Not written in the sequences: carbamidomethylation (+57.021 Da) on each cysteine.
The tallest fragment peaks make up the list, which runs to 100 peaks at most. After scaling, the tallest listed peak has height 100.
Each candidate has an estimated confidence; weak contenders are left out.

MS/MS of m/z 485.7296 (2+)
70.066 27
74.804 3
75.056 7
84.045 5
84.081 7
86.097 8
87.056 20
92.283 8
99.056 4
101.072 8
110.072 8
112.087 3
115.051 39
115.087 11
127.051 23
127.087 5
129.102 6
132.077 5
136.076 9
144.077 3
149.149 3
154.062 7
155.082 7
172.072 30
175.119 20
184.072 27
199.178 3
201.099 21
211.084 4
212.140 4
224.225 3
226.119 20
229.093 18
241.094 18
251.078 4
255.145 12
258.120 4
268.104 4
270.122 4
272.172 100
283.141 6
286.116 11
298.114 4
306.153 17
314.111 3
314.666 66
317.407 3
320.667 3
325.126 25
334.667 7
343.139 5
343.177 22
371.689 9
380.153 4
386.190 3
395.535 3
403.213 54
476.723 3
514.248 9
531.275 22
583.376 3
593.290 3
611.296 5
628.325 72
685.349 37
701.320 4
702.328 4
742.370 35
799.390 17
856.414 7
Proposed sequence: GGGGGGPQMPR 99%
Mods: none
Elemental formula: C38H63N15O13S
Precursor mass error: -0.4 ppm
Matched intensity: 80%
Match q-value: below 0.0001
Species: Gibberella zeae
Neutral mass: 969.445 Da
Order not shown by the fragments: none
Fragment assignments:
70.066: Imm-P
84.045: Imm-Q-NH3
87.056: a2
101.072: Imm-Q
112.087: Imm-R-NH3
115.051: b2
127.087: internal-GP-CO
144.077: a3
154.062: b3-H2O
155.082: internal-GP
172.072: b3
175.119: y1
201.099: a4
211.084: b4-H2O
226.119: internal-PQ
229.093: b4
255.145: y2-NH3
258.120: a5
268.104: b5-H2O
272.172: y2
283.141: internal-GPQ
286.116: b5
306.153: y5-NH3^2
314.666: y5^2
325.126: b6-H2O
334.667: y6-NH3^2
343.139: b6
343.177: y6^2
371.689: y7^2
386.190: y3-NH3
403.213: y3
476.723: prec-H2O^2
514.248: y4-NH3
531.275: y4
611.296: y5-NH3
628.325: y5
685.349: y6
742.370: y7
799.390: y8
856.414: y9

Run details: The sample is from Fusarium graminearum. Recorded for this sample: extract: stress granule-enriched fraction. Proteins were subjected to digestion with trypsin. Data acquired on Q Exactive.